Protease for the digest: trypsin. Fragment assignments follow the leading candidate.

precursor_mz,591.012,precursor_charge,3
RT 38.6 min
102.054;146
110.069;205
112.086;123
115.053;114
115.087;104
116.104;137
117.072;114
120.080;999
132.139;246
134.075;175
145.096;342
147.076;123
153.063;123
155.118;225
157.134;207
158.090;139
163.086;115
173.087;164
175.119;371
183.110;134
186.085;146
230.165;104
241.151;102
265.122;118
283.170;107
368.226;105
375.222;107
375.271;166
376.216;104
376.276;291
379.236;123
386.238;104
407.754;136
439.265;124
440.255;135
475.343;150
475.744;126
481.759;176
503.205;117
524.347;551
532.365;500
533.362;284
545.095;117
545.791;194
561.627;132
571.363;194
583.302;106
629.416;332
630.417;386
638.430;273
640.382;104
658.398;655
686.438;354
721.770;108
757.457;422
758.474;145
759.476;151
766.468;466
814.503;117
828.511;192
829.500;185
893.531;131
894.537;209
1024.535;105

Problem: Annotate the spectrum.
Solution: y1 = 376.276, y2 = 475.343, y3 = 532.365, y4 = 629.416, y5 = 686.438, y6 = 814.503, y6^2 = 407.754, b3 = 571.363, b4 = 658.398, b5 = 757.457, b6 = 828.511, b4-H2O = 640.382, imm(E) = 102.054

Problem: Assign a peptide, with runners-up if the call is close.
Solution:
#1 [TMT6plex]-LLDSVAEQGPGVK[TMT6plex]: high, 90%